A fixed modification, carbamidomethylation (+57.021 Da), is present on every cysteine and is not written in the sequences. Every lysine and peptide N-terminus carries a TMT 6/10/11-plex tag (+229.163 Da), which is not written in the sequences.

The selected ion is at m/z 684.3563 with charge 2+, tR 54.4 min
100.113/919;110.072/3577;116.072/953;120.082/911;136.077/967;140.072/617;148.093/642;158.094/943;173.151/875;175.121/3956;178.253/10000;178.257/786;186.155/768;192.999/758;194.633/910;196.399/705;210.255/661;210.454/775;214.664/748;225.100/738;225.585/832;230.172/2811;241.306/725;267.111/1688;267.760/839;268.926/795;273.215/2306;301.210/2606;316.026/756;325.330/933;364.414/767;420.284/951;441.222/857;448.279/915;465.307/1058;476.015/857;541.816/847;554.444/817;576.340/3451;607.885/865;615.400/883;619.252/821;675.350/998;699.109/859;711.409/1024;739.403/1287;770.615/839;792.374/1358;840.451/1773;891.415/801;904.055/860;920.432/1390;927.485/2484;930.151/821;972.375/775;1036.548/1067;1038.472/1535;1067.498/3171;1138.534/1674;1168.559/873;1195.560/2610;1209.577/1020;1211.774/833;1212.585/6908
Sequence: AFQYTSHER 99%
Precursor error: +10.8 ppm | Intensity explained: 40% | Backbone bonds with an ion: 7 of 8 | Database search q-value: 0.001 | Protein: Putative serine protein kinase, PrkA (Dhaf_3006, B8FYV6) | Protein positions: 560-568
Fragment assignments:
100.113/919 none;110.072/3577 Imm-H;116.072/953 none;120.082/911 Imm-F;136.077/967 Imm-Y;140.072/617 none;148.093/642 none;158.094/943 y1-NH3;173.151/875 none;175.121/3956 y1;178.253/10000 none;178.257/786 none;186.155/768 none;192.999/758 none;194.633/910 none;196.399/705 none;210.255/661 none;210.454/775 none;214.664/748 none;225.100/738 none;225.585/832 none;230.172/2811 cleaved tag;241.306/725 none;267.111/1688 none;267.760/839 none;268.926/795 none;273.215/2306 a1;301.210/2606 b1;316.026/756 none;325.330/933 none;364.414/767 none;420.284/951 a2;441.222/857 y3;448.279/915 b2;465.307/1058 none;476.015/857 none;541.816/847 none;554.444/817 none;576.340/3451 b3;607.885/865 none;615.400/883 none;619.252/821 none;675.350/998 parent-H2O++;699.109/859 none;711.409/1024 a4;739.403/1287 b4;770.615/839 none;792.374/1358 y6;840.451/1773 b5;891.415/801 none;904.055/860 none;920.432/1390 y7;927.485/2484 b6;930.151/821 none;972.375/775 none;1036.548/1067 none;1038.472/1535 none;1067.498/3171 y8;1138.534/1674 none;1168.559/873 none;1195.560/2610 none;1209.577/1020 none;1211.774/833 none;1212.585/6908 none

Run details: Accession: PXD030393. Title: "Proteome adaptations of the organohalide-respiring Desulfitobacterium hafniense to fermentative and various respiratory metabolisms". Sample origin: Desulfitobacterium hafniense DCB-2. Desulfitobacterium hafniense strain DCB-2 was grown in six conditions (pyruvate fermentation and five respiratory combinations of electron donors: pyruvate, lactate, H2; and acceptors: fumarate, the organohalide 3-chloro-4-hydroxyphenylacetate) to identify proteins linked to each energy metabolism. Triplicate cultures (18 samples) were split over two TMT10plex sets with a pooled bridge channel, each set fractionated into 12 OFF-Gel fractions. Experimental condition: strain: DCB-2; material: cells; extract: OFF-Gel peptide fraction; fraction: 10. Digest: trypsin. Precursors were fragmented using HCD; instrument: Orbitrap Fusion Lumos.